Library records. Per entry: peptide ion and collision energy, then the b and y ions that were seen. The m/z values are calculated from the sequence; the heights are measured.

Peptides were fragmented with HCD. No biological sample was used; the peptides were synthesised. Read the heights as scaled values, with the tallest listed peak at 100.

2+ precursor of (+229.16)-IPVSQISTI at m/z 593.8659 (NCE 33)
233.150 : 60% [y2]
343.254 : 40% [b1]
539.375 : 40% [b3]
626.407 : 20% [b4]
754.466 : 100% [b5]
867.550 : 20% [b6]

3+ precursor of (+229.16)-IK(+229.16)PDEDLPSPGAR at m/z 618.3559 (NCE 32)
175.119 : 12% [y1]
292.661 : 3% [y6^2+]
343.254 : 7% [b1]
350.760 : 22% [b2^2+]
400.230 : 7% [y4]
456.800 : 71% [b4^2+]
487.262 : 2% [y5]
521.321 : 7% [b5^2+]
578.834 : 100% [b6^2+]
584.315 : 27% [y6]
635.376 : 30% [b7^2+]
683.903 : 5% [b8^2+]
697.399 : 47% [y7]
700.512 : 2% [b2]
727.419 : 21% [b9^2+]
755.907 : 13% [y12^2+]
804.456 : 7% [b11^2+]
812.426 : 13% [y8]
839.974 : 9% [b12^2+]
941.469 : 25% [y9]
1056.496 : 1% [y10]
1153.548 : 14% [y11]
1156.661 : 3% [b6]
1269.745 : 3% [b7]

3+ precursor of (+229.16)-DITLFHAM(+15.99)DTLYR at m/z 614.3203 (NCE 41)
175.119 : 32% [y1]
338.182 : 6% [y2]
345.197 : 30% [b1]
451.266 : 10% [y3]
458.281 : 34% [b2]
478.774 : 15% [b6^2+]
511.740 : 2% [y8^2+]
514.292 : 8% [b7^2+]
552.314 : 50% [y4]
559.329 : 100% [b3]
587.810 : 2% [b8^2+]
645.323 : 2% [b9^2+]
667.341 : 18% [y5]
672.413 : 97% [b4]
752.389 : 3% [b11^2+]
814.376 : 3% [y6]
819.481 : 57% [b5]
885.413 : 5% [y7]
956.540 : 1% [b6]
1022.472 : 1% [y8]

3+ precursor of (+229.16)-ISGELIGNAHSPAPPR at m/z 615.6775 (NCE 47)
175.119 : 38% [y1]
272.172 : 9% [y2]
343.254 : 26% [b1]
369.224 : 19% [y3]
430.286 : 14% [b2]
440.262 : 6% [y4]
487.308 : 24% [b3]
537.314 : 24% [y5]
615.341 : 6% [y12^2+]
616.350 : 100% [b4]
624.346 : 10% [y6]
729.434 : 35% [b5]
761.405 : 2% [y7]
832.442 : 1% [y8]
842.518 : 6% [b6]
899.540 : 6% [b7]
1003.507 : 2% [y10]
1013.583 : 5% [b8]

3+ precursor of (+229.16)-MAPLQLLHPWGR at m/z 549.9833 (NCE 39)
175.119 : 7% [y1]
232.140 : 6% [y2]
258.140 : 7% [y4^2+]
326.669 : 11% [y5^2+]
361.211 : 10% [b1]
418.220 : 9% [y3]
432.248 : 70% [b2]
439.753 : 1% [y7^2+]
515.273 : 100% [y4]
529.301 : 7% [b3]
567.339 : 1% [b8^2+]
608.851 : 2% [y10^2+]
642.385 : 38% [b4]
644.370 : 2% [y11^2+]
652.331 : 34% [y5]
765.415 : 16% [y6]
770.443 : 45% [b5]
878.500 : 10% [y7]
883.527 : 21% [b6]
996.611 : 10% [b7]
1006.558 : 4% [y8]

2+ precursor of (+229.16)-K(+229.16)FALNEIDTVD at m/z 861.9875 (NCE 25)
233.113 : 4% [y2]
334.161 : 2% [y3]
449.188 : 2% [y4]
516.834 : 5% [b5^2+]
562.272 : 2% [y5]
581.355 : 30% [b6^2+]
587.428 : 4% [b1]
637.897 : 41% [b7^2+]
695.411 : 96% [b8^2+]
734.497 : 2% [b2]
745.935 : 100% [b9^2+]
795.469 : 81% [b10^2+]
805.534 : 3% [b3]
918.618 : 4% [b4]
1032.661 : 2% [b5]
1161.703 : 4% [b6]
1274.787 : 4% [b7]
1389.814 : 3% [b8]

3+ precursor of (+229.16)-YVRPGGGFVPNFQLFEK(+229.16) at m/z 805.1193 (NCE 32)
324.705 : 4% [b3^2+]
326.697 : 2% [y3^2+]
376.276 : 48% [y1]
393.234 : 6% [b1]
430.253 : 1% [b6^2+]
458.764 : 2% [b7^2+]
492.302 : 3% [b2]
505.318 : 53% [y2]
520.803 : 2% [y6^2+]
532.298 : 17% [b8^2+]
581.832 : 51% [b9^2+]
626.350 : 35% [y8^2+]
630.359 : 12% [b10^2+]
648.403 : 6% [b3]
652.387 : 100% [y3]
675.885 : 3% [y9^2+]
687.380 : 48% [b11^2+]
760.914 : 37% [b12^2+]
765.471 : 74% [y4]
777.930 : 1% [y11^2+]
824.943 : 92% [b13^2+]
859.499 : 4% [b6]
881.486 : 39% [b14^2+]
883.477 : 2% [y14^2+]
893.529 : 28% [y5]
955.020 : 12% [b15^2+]
961.528 : 2% [y15^2+]
1011.062 : 5% [y16^2+]
1019.541 : 11% [b16^2+]
1040.598 : 15% [y6]
1063.589 : 9% [b8]
1154.641 : 9% [y7]
1162.657 : 44% [b9]
1251.693 : 29% [y8]
1350.762 : 2% [y9]
1373.753 : 8% [b11]
1520.821 : 4% [b12]
1648.880 : 2% [b13]

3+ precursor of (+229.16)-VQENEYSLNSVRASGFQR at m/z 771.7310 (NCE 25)
175.119 : 50% [y1]
329.239 : 50% [b1]
742.884 : 50% [y13^2+]
829.425 : 50% [b5]
992.977 : 50% [y17^2+]
1070.037 : 100% [b17^2+]
1079.521 : 100% [b7]

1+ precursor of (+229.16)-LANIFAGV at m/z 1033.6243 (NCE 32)
343.254 : 33% [b1]
393.213 : 2% [y4]
414.291 : 33% [b2]
528.334 : 100% [b3]
641.418 : 73% [b4]
788.487 : 59% [b5]
859.524 : 36% [b6]
916.545 : 12% [b7]

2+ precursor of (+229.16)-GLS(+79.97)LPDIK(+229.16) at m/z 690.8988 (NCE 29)
287.192 : 10% [b1]
376.276 : 33% [y1]
400.276 : 25% [b2]
489.360 : 100% [y2]
567.274 : 7% [b3]
604.387 : 5% [y3]
680.358 : 10% [b4]
701.440 : 78% [y4]
814.524 : 35% [y5]
892.438 : 17% [b6]
981.522 : 3% [y6]
1005.522 : 5% [b7]